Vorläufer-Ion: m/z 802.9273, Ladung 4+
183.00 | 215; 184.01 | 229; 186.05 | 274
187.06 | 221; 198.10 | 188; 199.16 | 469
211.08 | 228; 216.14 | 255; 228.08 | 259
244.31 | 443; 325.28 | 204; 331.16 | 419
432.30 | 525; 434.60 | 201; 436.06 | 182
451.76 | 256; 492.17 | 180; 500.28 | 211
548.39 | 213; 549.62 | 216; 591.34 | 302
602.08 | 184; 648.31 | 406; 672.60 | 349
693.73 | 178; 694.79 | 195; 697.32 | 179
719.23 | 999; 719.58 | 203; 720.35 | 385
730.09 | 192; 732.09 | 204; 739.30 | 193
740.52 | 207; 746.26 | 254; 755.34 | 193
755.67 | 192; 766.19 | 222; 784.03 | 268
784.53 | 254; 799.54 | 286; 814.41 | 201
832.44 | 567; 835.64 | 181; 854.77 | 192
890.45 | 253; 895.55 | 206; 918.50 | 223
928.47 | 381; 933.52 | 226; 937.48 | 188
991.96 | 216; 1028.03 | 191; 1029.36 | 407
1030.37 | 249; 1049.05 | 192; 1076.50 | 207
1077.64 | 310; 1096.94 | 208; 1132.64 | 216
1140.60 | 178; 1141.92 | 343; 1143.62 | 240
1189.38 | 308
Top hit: SQQERDWVLNEFKHGKAPILIATDVASR (0.90)
Error: +0.4 ppm | Share of listed intensity explained: 31% | Species: Homo sapiens | Observed mass: 3207.680 Da
Fragment annotation: 432.30: y4, 648.31: y6, 719.23: y7, 832.44: y8, 1140.60: y21++, 216.14: b2, 1029.36: b8, 991.96: b16++, 1076.50: b18++, 1132.64: b19++, 755.67: b19+++, 1189.38: b20++, 814.41: y8-H2O, 198.10: b2-H2O, 890.45: b14-H2O++, 1030.37: b8 M+1

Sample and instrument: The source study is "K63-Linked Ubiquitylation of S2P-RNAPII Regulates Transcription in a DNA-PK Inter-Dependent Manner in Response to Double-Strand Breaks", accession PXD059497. Sample source (organism): Homo sapiens. Experimental condition: strain: U2OS; material: cell lysate immunoprecipitate; treatment: neocarzinostatin; time: 2 h; antibody: S2P-RNAPII; extract: immunoprecipitation, on-bead digestion. Digestion of the proteins employed trypsin. Precursors were fragmented using HCD; instrument: Orbitrap Fusion Lumos. Fragment tolerance: 0.5 m/z.